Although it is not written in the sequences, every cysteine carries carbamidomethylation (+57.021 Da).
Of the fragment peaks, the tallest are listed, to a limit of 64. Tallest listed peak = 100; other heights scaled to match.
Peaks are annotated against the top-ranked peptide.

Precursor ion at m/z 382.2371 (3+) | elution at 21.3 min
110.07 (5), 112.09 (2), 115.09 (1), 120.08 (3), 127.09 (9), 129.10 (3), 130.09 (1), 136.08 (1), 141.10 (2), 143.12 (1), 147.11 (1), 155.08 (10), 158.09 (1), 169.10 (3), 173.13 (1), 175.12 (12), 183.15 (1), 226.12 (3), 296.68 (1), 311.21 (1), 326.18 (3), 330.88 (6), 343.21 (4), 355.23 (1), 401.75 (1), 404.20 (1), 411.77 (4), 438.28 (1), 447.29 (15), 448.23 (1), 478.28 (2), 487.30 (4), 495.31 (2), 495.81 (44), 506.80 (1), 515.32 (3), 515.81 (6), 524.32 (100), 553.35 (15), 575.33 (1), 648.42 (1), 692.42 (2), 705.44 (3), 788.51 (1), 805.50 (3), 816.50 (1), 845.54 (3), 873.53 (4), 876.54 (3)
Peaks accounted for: {"175.12": "y1 +R", "343.21": "y3 +PA", "553.35": "y5 +PL", "355.23": "y6^2+ +R", "411.77": "y7^2+ +L", "447.29": "y8^2+ +A", "495.81": "y9^2+ +P", "330.88": "y9^3+", "524.32": "y10^2+ +G", "155.08": "b2 +PG", "296.68": "b6^2+", "401.75": "b8^2+ +PL", "158.09": "y1-17", "326.18": "y3-17", "438.28": "y4-18", "692.42": "y6-17", "805.50": "y7-17", "876.54": "y8-17", "487.30": "y9-17^2+", "515.81": "y10-17^2+", "575.33": "b6-17", "127.09": "a2", "141.10": "internal PA-28", "169.10": "internal PA", "226.12": "internal GPA", "648.42": "internal PALRPL", "112.09": "imm(R-17)"}
Candidates: {"PGPALRPLPAR": "confident"}
Molecular formula: C52H89N17O12; Theoretical neutral mass: 1143.6877 Da; Error: +1.6 ppm; Share of listed intensity explained: 86%; Bonds covered: 8 of 10; Cleavage: one end was not made by the enzyme

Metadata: Precursors were fragmented using HCD; instrument: Orbitrap Fusion ETD. Material: synthetic peptides.